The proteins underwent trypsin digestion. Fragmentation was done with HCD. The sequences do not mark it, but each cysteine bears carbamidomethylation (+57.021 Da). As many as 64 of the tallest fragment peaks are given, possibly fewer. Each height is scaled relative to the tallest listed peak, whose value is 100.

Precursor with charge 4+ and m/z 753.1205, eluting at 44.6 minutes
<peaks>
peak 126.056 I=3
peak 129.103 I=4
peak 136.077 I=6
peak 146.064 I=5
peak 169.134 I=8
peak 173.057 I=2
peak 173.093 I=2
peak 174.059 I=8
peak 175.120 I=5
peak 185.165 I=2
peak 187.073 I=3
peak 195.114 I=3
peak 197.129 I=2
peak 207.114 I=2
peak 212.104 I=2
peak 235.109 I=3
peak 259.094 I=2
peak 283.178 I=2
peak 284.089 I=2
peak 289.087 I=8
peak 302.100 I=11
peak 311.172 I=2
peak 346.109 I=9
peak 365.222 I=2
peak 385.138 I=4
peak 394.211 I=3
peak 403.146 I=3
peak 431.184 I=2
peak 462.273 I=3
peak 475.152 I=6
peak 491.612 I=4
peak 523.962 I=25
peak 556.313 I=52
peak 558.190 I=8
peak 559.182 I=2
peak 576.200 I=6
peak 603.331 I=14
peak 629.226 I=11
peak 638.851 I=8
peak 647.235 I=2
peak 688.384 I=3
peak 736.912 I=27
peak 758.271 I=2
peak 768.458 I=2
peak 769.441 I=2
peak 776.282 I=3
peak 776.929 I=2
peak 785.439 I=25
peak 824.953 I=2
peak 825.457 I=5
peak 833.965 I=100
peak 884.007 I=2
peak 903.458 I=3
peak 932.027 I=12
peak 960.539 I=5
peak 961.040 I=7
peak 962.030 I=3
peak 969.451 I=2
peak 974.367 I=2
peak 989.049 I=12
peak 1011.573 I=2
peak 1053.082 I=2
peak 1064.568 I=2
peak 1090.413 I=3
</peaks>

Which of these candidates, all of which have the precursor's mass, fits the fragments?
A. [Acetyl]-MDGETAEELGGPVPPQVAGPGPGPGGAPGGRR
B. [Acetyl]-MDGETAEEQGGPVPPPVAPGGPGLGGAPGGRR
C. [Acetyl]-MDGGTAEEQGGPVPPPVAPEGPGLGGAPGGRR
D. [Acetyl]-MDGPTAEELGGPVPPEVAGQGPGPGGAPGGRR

B, peptide [Acetyl]-MDGETAEEQGGPVPPPVAPGGPGLGGAPGGRR.

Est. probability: 99%
Labelled peaks: a1 at 146.064 | int. PV-CO at 169.134 | int. DG at 173.057 | int. TA at 173.093 | b1 at 174.059 | y1 at 175.120 | int. GE at 187.073 | int. PP at 195.114 | int. PV at 197.129 | int. GGP at 212.104 | int. EE at 259.094 | int. DGE-H2O at 284.089 | b2 at 289.087 | int. DGE at 302.100 | int. GGPV at 311.172 | b3 at 346.109 | int. PPVA at 365.222 | int. DGET at 403.146 | int. PPPVA at 462.273 | b4 at 475.152 | y17³⁺ at 491.612 | y18³⁺ at 523.962 | y19³⁺ at 556.313 | b5-H2O at 558.190 | b5 at 576.200 | y14²⁺ at 603.331 | b6-H2O at 629.226 | y15²⁺ at 638.851 | b6 at 647.235 | y16²⁺ at 688.384 | y17²⁺ at 736.912 | b7-H2O at 758.271 | b7 at 776.282 | y18-NH3²⁺ at 776.929 | y18²⁺ at 785.439 | y19-NH3²⁺ at 825.457 | y19²⁺ at 833.965 | y21²⁺ at 932.027 | y22²⁺ at 960.539 | y22²⁺ isotope at 961.040 | y23²⁺ at 989.049 | y24²⁺ at 1053.082 | b10 at 1090.413